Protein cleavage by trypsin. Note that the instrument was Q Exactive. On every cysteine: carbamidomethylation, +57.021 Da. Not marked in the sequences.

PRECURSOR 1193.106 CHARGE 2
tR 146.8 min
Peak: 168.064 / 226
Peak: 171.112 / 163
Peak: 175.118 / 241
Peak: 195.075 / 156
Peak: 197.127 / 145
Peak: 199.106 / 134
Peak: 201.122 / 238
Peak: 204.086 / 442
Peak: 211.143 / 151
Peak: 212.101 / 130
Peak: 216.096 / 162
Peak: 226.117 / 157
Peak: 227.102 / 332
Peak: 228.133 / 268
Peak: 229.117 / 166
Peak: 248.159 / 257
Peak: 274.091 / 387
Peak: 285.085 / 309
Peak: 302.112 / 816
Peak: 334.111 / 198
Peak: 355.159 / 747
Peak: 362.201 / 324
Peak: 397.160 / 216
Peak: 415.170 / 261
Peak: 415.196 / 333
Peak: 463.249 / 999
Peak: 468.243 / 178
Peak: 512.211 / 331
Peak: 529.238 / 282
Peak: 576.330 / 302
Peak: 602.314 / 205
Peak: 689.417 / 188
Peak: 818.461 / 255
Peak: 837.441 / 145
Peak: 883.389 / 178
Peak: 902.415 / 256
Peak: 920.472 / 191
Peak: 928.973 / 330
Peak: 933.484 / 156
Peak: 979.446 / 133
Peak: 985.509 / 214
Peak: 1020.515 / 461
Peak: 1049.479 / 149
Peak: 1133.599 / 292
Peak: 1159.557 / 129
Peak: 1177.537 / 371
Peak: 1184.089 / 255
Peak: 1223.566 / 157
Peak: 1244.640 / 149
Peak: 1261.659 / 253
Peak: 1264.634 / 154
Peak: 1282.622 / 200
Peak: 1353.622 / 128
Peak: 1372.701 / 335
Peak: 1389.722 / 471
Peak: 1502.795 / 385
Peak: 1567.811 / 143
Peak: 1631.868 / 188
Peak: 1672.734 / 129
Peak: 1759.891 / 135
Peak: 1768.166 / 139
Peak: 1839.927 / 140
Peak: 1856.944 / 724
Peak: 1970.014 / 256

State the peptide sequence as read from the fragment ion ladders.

Neutral precursor mass: 2384.197 Da, from m/z 1193.106 at charge 2+.

y series, C-terminal end first, starting from the mass of water plus a proton (19.018):
y2 248.159: +229.141 = perhaps K + T (order unknown)
y3 362.201: +114.042 = N
y4 463.249: +101.048 = T
y5 576.330: +113.081 = L/I
y6 689.417: +113.087 = L/I
y7 818.461: +129.044 = E
y8 933.484: +115.023 = D
y9 1020.515: +87.031 = S
y10 1133.599: +113.084 = L/I
y11 1261.659: +128.060 = Q
y12 1389.722: +128.063 = Q
y13 1502.795: +113.073 = L/I
y15 1759.891: +257.096 = perhaps C(+57.02) + P, or E + Q (order unknown)
y16 1856.944: +97.053 = P
From the end of the y ladder to the whole peptide (MH+): 528.26 = an unread stretch

b ladder, read from the N-terminal end, beginning with a proton (1.007):
b2 302.112: +301.105 = perhaps D + W (order unknown)
b3 415.196: +113.084 = L/I
b4 529.238: +114.042 = N
b ion 883.389: +354.151 = an unread stretch

These steps get as far as <301.105>LNP<257.096>LQQLSDELLTN<229.141>, leaving the gaps open. Read L as L or I.

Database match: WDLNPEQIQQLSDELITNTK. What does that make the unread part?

The gap of 301.105 is WD, calculated 301.106.
The gap of 257.096 is EQ, calculated 257.101.
The gap of 229.141 is TK, calculated 229.143.
Calculated mass 2384.186 Da; observed 2384.197 Da.

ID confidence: 0.99
Assignments: 463.249 (y4), 302.112 (b2), 355.159 (int PEQ), 1856.944 (y16), 1389.722 (y12), 1020.515 (y9), 1502.795 (y13), 1372.701 (y12-NH3), 415.196 (b3), 227.102 (int PE), 512.211 (b4-NH3), 928.973 (y16 2+), 362.201 (y3), 576.330 (y5), 1133.599 (y10), 529.238 (b4), 228.133 (int LN), 248.159 (y2), 1184.089 (parent-H2O 2+), 818.461 (y7), 1261.659 (y11), 201.122 (int LS), 920.472 (y16-NH3 2+), 689.417 (y6), 468.243 (int PEQI), 883.389 (b7), 229.117 (int DL), 216.096 (int TN), 933.484 (y8), 1244.640 (y11-NH3), 1839.927 (y16-NH3), 1759.891 (y15), 199.106 (int PE-CO), 979.446 (b8-NH3), 212.101 (int NP)